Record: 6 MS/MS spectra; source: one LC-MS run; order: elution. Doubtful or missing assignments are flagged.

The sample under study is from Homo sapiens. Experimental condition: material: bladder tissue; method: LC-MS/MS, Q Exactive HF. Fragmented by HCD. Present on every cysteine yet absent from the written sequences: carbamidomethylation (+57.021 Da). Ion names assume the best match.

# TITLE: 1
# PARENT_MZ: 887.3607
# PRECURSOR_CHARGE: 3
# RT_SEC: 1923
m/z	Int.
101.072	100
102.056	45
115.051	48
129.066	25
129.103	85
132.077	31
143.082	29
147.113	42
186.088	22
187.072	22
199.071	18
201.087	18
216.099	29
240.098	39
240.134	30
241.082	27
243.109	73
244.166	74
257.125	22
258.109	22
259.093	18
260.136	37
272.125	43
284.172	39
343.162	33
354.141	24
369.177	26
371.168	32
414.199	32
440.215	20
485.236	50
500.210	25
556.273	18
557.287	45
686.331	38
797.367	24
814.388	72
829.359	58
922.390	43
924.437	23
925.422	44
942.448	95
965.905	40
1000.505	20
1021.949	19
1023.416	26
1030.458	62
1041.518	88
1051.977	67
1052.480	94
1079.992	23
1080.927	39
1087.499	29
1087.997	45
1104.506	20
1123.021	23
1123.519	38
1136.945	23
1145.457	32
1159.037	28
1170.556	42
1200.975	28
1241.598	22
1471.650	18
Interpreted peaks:
imm(Q) 101.07
y7 942.45
y8 1041.52
y1-H2O 129.10
b3 243.11
y6 814.39
y14²⁺ 829.36
internal EVQQ 485.24
b2 115.05
y4 557.29
imm(E) 102.06
y7-NH3 925.42
y16²⁺ 922.39
y9 1170.56
y1 147.11
y17²⁺ 965.91
y19²⁺ 1080.93
internal QE-H2O 240.10
y2 284.17
y5 686.33
b4 371.17
y20²⁺ 1145.46
y21-NH3²⁺ 1200.98
y18²⁺ 1023.42
b5 500.21
y6-NH3 797.37
b4-NH3 354.14
y20-NH3²⁺ 1136.95
y7-H2O 924.44
y10 1241.60
internal QQ 257.13
internal GQ 186.09
internal GE 187.07
internal QE 258.11
y12 1471.65
internal AE 201.09
Leading candidate: GGQQEDDSGEGEDDAEVQQECLHK (0.99)
Formula: C103H158N32O49S | Calculated monoisotopic mass: 2659.0576 Da | Error: +1.0 ppm | Explained intensity: 61% | Protein match: Negative elongation factor C/D (NELFCD, Q8IXH7) | Organism: Homo sapiens | Measured neutral mass: 2659.060 Da

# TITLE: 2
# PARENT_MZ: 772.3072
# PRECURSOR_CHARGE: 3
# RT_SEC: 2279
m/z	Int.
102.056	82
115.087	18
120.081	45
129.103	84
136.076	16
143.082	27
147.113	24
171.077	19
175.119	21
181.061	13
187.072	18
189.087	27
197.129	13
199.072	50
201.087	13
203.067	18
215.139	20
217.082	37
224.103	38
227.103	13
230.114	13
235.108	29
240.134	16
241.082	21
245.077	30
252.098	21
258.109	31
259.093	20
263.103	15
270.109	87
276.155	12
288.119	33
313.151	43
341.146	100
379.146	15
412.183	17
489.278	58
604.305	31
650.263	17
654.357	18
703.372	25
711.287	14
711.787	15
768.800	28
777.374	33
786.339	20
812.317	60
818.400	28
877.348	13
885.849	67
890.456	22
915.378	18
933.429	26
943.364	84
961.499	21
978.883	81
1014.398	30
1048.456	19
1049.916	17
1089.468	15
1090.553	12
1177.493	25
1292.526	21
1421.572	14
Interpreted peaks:
b4-H2O 341.15
b3-H2O 270.11
y1-H2O 129.10
y16²⁺ 943.36
a1 102.06
y17²⁺ 978.88
y15²⁺ 885.85
y14²⁺ 812.32
y4 489.28
b2-H2O 199.07
imm(F) 120.08
b2 217.08
b3 288.12
y5 604.31
internal AAD 258.11
y18²⁺ 1014.40
internal DE 245.08
internal FS 235.11
y7 818.40
y13²⁺ 768.80
internal AA 143.08
a2 189.09
y8 933.43
y10 1177.49
y6 703.37
y1 147.11
y11 1292.53
y9 1048.46
internal SD 203.07
internal AD 187.07
internal AA-CO 115.09
b5-H2O 412.18
y19²⁺ 1049.92
internal DF 263.10
y12²⁺ M+1 711.79
y12²⁺ 711.29
y12 1421.57
internal SAA 230.11
y2 276.16
Leading candidate: ESAAADFSDEDEDDDVDGREK (0.99)
Formula: C91H135N25O46 | Calculated monoisotopic mass: 2313.8993 Da | Error: +0.2 ppm | Explained intensity: 75% | Protein match: Striatin (STRN, O43815) | Organism: Homo sapiens | Measured neutral mass: 2313.900 Da

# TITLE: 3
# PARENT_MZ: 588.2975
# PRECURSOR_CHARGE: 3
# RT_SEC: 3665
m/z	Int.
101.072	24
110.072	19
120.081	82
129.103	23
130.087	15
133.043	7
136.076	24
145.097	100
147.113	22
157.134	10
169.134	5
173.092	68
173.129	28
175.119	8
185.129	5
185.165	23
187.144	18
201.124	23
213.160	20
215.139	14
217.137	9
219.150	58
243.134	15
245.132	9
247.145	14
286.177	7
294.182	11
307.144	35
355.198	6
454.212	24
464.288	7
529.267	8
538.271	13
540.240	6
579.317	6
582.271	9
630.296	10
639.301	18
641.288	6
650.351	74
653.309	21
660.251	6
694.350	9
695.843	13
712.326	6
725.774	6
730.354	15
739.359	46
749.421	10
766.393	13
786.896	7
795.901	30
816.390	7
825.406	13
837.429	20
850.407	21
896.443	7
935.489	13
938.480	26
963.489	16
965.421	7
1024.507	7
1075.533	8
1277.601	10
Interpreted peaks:
a2 145.10
imm(F) 120.08
b2 173.09
y13²⁺ 739.36
y2 307.14
y14²⁺ 795.90
internal IS-CO 173.13
y8 938.48
imm(Q) 101.07
y3 454.21
y1-H2O 129.10
internal IS 201.12
y1 147.11
y5 653.31
y7 837.43
imm(H) 110.07
y11²⁺ 639.30
y1-NH3 130.09
y13-H2O²⁺ 730.35
y9²⁺ 538.27
b8 825.41
y6 766.39
y12²⁺ 695.84
y11 1277.60
internal AI-CO 157.13
y11-H2O²⁺ 630.30
y4 582.27
y9-H2O²⁺ 529.27
y9 1075.53
y14-H2O²⁺ 786.90
imm(C(cam)) 133.04
b3 286.18
b4-H2O 355.20
internal AI 185.13
Leading candidate: TAISISDHTALAQFCK (0.99)
Formula: C76H123N21O25S | Calculated monoisotopic mass: 1761.8720 Da | Error: -0.7 ppm | Explained intensity: 64% | Protein match: Trifunctional purine biosynthetic protein adenosine-3 (GART, P22102) | Organism: Homo sapiens | Measured neutral mass: 1761.871 Da

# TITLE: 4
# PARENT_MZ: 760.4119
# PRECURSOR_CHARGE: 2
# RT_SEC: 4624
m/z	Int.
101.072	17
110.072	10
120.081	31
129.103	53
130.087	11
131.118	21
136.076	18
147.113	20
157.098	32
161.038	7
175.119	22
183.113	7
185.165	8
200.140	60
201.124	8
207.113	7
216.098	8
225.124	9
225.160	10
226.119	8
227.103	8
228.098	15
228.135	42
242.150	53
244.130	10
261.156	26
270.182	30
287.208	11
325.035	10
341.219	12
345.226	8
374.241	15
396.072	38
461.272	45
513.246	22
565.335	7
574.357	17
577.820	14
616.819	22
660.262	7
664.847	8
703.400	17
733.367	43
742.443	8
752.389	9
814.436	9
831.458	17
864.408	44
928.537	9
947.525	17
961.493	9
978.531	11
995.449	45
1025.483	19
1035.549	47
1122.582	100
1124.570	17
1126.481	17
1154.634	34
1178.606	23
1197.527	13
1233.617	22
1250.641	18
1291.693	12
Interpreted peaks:
y10 1122.58
internal LN-CO 200.14
internal LQ 242.15
a2 129.10
y9 1035.55
y4 461.27
internal LN 228.14
b2 157.10
imm(F) 120.08
b3 270.18
y2 261.16
y11-H2O²⁺ 616.82
y11-NH3 1233.62
y1 147.11
y11 1250.64
y5 574.36
y6 703.40
y7 831.46
imm(Q) 101.07
y3 374.24
internal VLQ 341.22
y8 978.53
y1-NH3 130.09
y2-NH3 244.13
y8-NH3 961.49
y7-NH3 814.44
internal QS 216.10
internal LS 201.12
internal LS-H2O 183.11
Leading candidate: GVLQSGFQELSLNK (0.99)
Formula: C67H110N18O22 | Calculated monoisotopic mass: 1518.8042 Da | Error: +3.3 ppm | Explained intensity: 57% | Protein match: Lysophospholipid acyltransferase 5 (LPCAT3, Q6P1A2) | Organism: Homo sapiens | Measured neutral mass: 1518.809 Da

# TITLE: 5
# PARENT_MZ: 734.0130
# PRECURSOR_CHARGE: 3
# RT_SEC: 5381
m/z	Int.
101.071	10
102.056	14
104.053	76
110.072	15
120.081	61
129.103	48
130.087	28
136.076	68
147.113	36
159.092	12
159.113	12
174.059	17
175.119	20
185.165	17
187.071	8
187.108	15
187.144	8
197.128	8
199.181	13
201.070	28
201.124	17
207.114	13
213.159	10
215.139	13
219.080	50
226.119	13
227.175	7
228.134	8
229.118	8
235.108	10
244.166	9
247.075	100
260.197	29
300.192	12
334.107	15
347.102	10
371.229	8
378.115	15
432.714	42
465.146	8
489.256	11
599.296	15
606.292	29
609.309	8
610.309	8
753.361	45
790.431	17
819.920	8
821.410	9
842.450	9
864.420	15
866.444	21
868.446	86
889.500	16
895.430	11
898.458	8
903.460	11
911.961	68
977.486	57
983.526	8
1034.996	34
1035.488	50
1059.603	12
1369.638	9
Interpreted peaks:
b2 247.08
y14²⁺ 868.45
imm(M) 104.05
imm(Y) 136.08
y15²⁺ 911.96
imm(F) 120.08
y16²⁺ 977.49
a2 219.08
y1-H2O 129.10
y6 753.36
y1 147.11
y17²⁺ 1035.00
y2 260.20
y5 606.29
y1-NH3 130.09
y7 866.44
b3 378.12
internal DMS 334.11
imm(E) 102.06
internal PQ 226.12
imm(Q) 101.07
internal GCE 347.10
y11 1369.64
b4 465.15
y13²⁺ 819.92
y3-H2O 371.23
Leading candidate: MDMSPLRPQN(+0.98)YLFGCELK (0.55) / MDMSPLRPQ(+0.98)NYLFGCELK (0.40)
Protein match: Nucleophosmin (NPM1, P06748) | Organism: Homo sapiens | Measured neutral mass: 2199.017 Da

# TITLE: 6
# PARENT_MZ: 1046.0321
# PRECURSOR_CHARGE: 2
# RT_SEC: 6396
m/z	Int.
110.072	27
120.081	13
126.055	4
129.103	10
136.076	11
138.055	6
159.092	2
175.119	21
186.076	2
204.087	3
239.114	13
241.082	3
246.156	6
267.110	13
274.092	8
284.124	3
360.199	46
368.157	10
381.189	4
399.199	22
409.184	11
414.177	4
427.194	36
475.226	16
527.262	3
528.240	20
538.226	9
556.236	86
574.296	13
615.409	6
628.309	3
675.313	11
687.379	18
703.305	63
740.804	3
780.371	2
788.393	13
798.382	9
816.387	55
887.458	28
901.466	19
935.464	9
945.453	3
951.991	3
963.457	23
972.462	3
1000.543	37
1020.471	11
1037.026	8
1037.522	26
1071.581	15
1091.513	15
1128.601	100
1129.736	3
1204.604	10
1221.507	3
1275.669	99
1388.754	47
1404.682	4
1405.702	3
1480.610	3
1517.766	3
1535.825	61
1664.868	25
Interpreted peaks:
y11 1128.60
y12 1275.67
b5 556.24
b6 703.31
y14 1535.83
b7 816.39
y13 1388.75
y3 360.20
y9 1000.54
b4 427.19
y8 887.46
imm(H) 110.07
p-NH3²⁺ 1037.52
y15 1664.87
b8 963.46
a4 399.20
y1 175.12
a5 528.24
y16²⁺ 901.47
y6 687.38
y4 475.23
y10 1071.58
b10 1091.51
y5 574.30
a7 788.39
internal HE 267.11
internal TH 239.11
imm(F) 120.08
b9 1020.47
a6 675.31
b4-H2O 409.18
b11 1204.60
internal THE 368.16
b5-H2O 538.23
b7-H2O 798.38
a8 935.46
p-H2O²⁺ 1037.03
y2 246.16
b13 1404.68
internal HEF 414.18
internal HEFL 527.26
y17²⁺ 951.99
b14 1517.77
b8-H2O 945.45
Leading candidate: STTHEFLFGALAELVDNAR (0.99)
Formula: C93H143N25O30 | Calculated monoisotopic mass: 2090.0433 Da | Error: +3.0 ppm | Explained intensity: 93% | Protein match: ATPase MORC2 (MORC2, Q9Y6X9) | Organism: Homo sapiens | Measured neutral mass: 2090.050 Da